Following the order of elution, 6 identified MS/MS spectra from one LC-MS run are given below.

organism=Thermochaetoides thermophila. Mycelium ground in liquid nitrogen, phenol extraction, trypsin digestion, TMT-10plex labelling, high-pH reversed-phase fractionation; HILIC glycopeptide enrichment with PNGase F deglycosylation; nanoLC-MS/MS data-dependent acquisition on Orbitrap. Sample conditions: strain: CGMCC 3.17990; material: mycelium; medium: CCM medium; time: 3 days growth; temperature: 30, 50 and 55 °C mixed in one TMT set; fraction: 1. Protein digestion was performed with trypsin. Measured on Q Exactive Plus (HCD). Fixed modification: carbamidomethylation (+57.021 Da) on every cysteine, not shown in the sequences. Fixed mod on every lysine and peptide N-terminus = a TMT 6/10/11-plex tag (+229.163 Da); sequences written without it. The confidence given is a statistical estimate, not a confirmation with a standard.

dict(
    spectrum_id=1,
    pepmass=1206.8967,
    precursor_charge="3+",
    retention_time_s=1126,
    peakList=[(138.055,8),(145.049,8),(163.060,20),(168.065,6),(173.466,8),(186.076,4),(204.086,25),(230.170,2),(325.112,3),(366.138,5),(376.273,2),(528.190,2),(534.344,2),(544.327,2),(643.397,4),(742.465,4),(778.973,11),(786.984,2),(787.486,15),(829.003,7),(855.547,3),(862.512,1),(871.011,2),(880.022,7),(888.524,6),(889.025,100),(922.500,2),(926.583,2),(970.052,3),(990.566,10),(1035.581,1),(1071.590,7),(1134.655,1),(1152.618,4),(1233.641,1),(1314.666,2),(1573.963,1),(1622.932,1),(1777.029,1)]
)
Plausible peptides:
  SLNVVLANGTK carrying about 2044 Da of N-glycan of unsettled composition, taking the precursor as the M+1 isotope peak (90%)
Fragment annotation: 138.06 [HexNAc fragment oxonium]; 168.07 [HexNAc-2H2O oxonium]; 186.08 [HexNAc-H2O oxonium]; 204.09 [HexNAc oxonium]; 230.17 [whole tag]; 366.14 [HexHexNAc oxonium]; 376.27 [y1]; 528.19 [Hex2HexNAc oxonium]; 534.34 [y3]; 544.33 [b3]; 643.40 [b4]; 742.47 [b5]; 787.49 [Y0^2]; 855.55 [b6]; 889.03 [Y1^2]; 926.58 [b7]; 990.57 [Y2^2]; 1071.59 [Y3^2]; 1152.62 [Y4^2]; 1233.64 [Y5^2]; 1573.96 [Y0]; 1777.03 [Y1]

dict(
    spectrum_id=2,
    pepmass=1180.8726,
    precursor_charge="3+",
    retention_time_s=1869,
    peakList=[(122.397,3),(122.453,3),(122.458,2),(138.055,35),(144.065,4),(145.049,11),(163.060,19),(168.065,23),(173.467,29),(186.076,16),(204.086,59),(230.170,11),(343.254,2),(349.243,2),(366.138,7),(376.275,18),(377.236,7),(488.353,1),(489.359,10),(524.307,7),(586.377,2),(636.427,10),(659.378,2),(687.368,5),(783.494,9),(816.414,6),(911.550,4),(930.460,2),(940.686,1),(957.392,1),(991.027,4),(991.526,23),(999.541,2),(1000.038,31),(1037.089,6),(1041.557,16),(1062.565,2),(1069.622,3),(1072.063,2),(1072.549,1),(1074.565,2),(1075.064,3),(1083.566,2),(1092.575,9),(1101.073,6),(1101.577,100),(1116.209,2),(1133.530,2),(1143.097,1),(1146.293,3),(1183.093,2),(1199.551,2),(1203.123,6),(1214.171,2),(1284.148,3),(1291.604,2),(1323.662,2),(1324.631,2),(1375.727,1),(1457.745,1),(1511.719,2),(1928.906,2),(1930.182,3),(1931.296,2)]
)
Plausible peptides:
  FFYEN[Glycan:HexNAc2Hex7]GTQFFIK at M+1 (90%)
Fragment annotation: 138.06 [HexNAc fragment oxonium]; 144.07 [HexNAc fragment oxonium]; 168.07 [HexNAc-2H2O oxonium]; 186.08 [HexNAc-H2O oxonium]; 204.09 [HexNAc oxonium]; 230.17 [whole tag]; 349.24 [a1]; 366.14 [HexHexNAc oxonium]; 376.28 [y1]; 377.24 [b1]; 489.36 [y2]; 524.31 [b2]; 636.43 [y3]; 659.38 [a3]; 687.37 [b3]; 783.49 [y4]; 816.41 [b4]; 911.55 [y5]; 930.46 [b5]; 1000.04 [Y0^2]; 1069.62 [y7]; 1101.58 [Y1^2]; 1199.55 [b8-NH3]; 1203.12 [Y2^2]; 1284.15 [Y3^2]

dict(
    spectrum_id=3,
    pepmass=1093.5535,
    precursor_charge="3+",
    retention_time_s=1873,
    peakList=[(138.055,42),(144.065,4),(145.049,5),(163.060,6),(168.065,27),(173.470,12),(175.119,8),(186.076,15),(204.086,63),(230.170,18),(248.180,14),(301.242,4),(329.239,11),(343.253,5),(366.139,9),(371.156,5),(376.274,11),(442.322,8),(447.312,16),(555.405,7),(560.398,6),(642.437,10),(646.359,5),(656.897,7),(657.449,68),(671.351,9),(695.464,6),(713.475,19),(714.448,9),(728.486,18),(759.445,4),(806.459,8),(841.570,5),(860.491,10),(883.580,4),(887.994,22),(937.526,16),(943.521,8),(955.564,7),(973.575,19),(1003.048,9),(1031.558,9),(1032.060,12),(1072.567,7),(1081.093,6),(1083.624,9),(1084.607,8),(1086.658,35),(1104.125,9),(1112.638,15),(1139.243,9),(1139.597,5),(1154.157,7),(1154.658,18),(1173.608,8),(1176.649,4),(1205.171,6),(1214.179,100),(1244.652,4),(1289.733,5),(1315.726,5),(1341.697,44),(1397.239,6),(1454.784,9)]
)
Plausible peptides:
  VN[Glycan:HexNAc2Hex4]ITILPATENDVVEIVR (90%)
Fragment annotation: 138.06 [HexNAc fragment oxonium]; 144.07 [HexNAc fragment oxonium]; 168.07 [HexNAc-2H2O oxonium]; 175.12 [y1]; 186.08 [HexNAc-H2O oxonium]; 204.09 [HexNAc oxonium]; 230.17 [whole tag]; 301.24 [a1]; 329.24 [b1]; 366.14 [HexHexNAc oxonium]; 671.35 [y12^2]; 714.45 [y6]; 883.58 [b6]; 943.52 [y8]; 1072.57 [y9]; 1112.64 [Y0^2]; 1173.61 [y10]; 1214.18 [Y1^2]; 1244.65 [y11]; 1315.73 [Y2^2]; 1341.70 [y12]; 1454.78 [y13]

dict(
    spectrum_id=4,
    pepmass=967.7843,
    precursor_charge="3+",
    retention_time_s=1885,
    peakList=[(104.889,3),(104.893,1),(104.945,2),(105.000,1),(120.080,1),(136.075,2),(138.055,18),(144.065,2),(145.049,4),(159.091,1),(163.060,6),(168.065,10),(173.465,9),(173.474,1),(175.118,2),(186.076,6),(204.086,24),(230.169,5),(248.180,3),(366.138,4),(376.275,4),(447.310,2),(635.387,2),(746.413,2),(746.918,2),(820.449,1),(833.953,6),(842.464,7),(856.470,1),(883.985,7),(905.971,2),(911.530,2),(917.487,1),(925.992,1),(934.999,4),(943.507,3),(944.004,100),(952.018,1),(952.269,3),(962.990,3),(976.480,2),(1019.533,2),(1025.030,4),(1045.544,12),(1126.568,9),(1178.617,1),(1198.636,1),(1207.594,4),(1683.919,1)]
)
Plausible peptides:
  AN[Glycan:HexNAc2Hex5]ASAEYLSFLLR at M+1 (90%)
Fragment annotation: 120.08 [immonium F]; 136.08 [immonium Y]; 138.06 [HexNAc fragment oxonium]; 144.07 [HexNAc fragment oxonium]; 168.07 [HexNAc-2H2O oxonium]; 175.12 [y1]; 186.08 [HexNAc-H2O oxonium]; 204.09 [HexNAc oxonium]; 230.17 [whole tag]; 366.14 [HexHexNAc oxonium]; 635.39 [y5]; 842.46 [Y0^2]; 911.53 [y7]; 944.00 [Y1^2]; 1045.54 [Y2^2]; 1126.57 [Y3^2]; 1198.64 [y10]; 1207.59 [Y4^2]; 1683.92 [Y0]

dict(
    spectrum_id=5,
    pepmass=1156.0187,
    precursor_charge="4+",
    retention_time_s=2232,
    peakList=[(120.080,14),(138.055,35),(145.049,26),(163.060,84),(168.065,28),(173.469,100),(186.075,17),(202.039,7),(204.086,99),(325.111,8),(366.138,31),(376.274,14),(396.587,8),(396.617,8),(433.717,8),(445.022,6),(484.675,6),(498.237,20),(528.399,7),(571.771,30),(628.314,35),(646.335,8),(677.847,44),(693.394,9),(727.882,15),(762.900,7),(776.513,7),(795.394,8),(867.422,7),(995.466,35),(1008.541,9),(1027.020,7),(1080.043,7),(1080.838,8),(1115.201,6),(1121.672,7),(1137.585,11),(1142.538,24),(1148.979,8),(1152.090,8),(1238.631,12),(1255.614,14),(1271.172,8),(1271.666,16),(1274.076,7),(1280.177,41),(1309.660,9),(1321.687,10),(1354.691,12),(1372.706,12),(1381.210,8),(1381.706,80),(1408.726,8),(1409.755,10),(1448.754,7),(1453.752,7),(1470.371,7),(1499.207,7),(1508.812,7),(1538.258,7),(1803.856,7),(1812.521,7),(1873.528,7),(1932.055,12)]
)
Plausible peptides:
  DFATMAEFIVVATEDTVNK plus an N-glycan near 2061 Da; its composition is open, taking the precursor as the M+1 isotope peak (90%)
Fragment annotation: 120.08 [immonium F]; 138.06 [HexNAc fragment oxonium]; 168.07 [HexNAc-2H2O oxonium]; 186.08 [HexNAc-H2O oxonium]; 204.09 [HexNAc oxonium]; 366.14 [HexHexNAc oxonium]; 376.27 [y1]; 646.34 [b4-H2O]; 727.88 [Y1+Fuc^4]; 795.39 [b5]; 995.47 [b7]; 1142.54 [b8]; 1255.61 [b9]; 1280.18 [Y0^2]; 1354.69 [b10]; 1381.71 [Y1^2]; 1453.75 [b11]

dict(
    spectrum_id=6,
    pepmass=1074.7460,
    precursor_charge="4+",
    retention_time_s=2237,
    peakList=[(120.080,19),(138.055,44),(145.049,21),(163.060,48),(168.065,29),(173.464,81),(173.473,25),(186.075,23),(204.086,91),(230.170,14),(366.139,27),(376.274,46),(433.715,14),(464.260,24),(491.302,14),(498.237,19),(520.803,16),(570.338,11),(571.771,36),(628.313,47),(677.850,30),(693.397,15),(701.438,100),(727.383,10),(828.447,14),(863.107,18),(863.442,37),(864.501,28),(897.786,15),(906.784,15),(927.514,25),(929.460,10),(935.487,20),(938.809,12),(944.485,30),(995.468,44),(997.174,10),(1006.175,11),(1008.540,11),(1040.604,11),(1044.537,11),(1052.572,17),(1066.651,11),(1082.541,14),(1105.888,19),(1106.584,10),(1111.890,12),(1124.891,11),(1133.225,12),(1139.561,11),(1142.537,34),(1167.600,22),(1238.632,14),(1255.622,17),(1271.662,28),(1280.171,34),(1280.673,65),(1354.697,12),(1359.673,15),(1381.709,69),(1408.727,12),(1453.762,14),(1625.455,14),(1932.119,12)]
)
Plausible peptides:
  DFATMAEFIVVATEDTVNK plus an N-glycan near 1737 Da; its composition is open (90%)
Fragment annotation: 120.08 [immonium F]; 138.06 [HexNAc fragment oxonium]; 168.07 [HexNAc-2H2O oxonium]; 186.08 [HexNAc-H2O oxonium]; 204.09 [HexNAc oxonium]; 230.17 [whole tag]; 366.14 [HexHexNAc oxonium]; 376.27 [y1]; 995.47 [b7]; 1106.58 [y8]; 1142.54 [b8]; 1255.62 [b9]; 1280.17 [Y0^2]; 1280.67 [Y0^2 M+1]; 1354.70 [b10]; 1381.71 [Y1^2]; 1453.76 [b11]